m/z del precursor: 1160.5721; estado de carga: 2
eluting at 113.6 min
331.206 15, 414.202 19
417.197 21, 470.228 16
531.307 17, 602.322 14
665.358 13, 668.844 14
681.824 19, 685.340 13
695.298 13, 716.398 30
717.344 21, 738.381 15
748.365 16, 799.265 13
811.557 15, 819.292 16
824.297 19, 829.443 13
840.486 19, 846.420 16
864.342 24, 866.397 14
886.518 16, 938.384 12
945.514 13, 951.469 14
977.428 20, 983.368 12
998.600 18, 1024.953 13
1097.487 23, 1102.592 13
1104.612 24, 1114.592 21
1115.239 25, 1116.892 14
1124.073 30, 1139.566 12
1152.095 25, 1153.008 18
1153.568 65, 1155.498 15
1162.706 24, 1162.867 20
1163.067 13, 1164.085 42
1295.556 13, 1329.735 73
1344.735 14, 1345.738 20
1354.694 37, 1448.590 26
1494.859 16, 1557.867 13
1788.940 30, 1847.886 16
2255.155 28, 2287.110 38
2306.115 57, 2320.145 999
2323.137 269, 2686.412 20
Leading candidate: TQTSDPAM(+31.99)LPTM(+15.99)IGLLAEAGVR (prob. 35%); else another sequence or form (prob. 65%)
Fragment assignments:
331.206 15 y3, 414.202 19 unassigned
417.197 21 unassigned, 470.228 16 unassigned
531.307 17 unassigned, 602.322 14 y6
665.358 13 unassigned, 668.844 14 unassigned
681.824 19 unassigned, 685.340 13 unassigned
695.298 13 unassigned, 716.398 30 unassigned
717.344 21 unassigned, 738.381 15 unassigned
748.365 16 unassigned, 799.265 13 unassigned
811.557 15 unassigned, 819.292 16 unassigned
824.297 19 unassigned, 829.443 13 unassigned
840.486 19 unassigned, 846.420 16 unassigned
864.342 24 b8, 866.397 14 unassigned
886.518 16 unassigned, 938.384 12 unassigned
945.514 13 unassigned, 951.469 14 unassigned
977.428 20 b9, 983.368 12 unassigned
998.600 18 y10, 1024.953 13 unassigned
1097.487 23 unassigned, 1102.592 13 unassigned
1104.612 24 unassigned, 1114.592 21 unassigned
1115.239 25 unassigned, 1116.892 14 unassigned
1124.073 30 unassigned, 1139.566 12 unassigned
1152.095 25 unassigned, 1153.008 18 unassigned
1153.568 65 unassigned, 1155.498 15 unassigned
1162.706 24 unassigned, 1162.867 20 unassigned
1163.067 13 unassigned, 1164.085 42 unassigned
1295.556 13 unassigned, 1329.735 73 unassigned
1344.735 14 unassigned, 1345.738 20 unassigned
1354.694 37 unassigned, 1448.590 26 unassigned
1494.859 16 unassigned, 1557.867 13 unassigned
1788.940 30 unassigned, 1847.886 16 unassigned
2255.155 28 unassigned, 2287.110 38 unassigned
2306.115 57 unassigned, 2320.145 999 prec
2323.137 269 unassigned, 2686.412 20 unassigned

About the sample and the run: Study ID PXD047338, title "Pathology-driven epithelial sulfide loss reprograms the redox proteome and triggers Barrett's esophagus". The sample was sourced from Homo sapiens. The sample: material: esophageal biopsy. The enzyme used for digestion was trypsin. The data come from timsTOF Pro 2.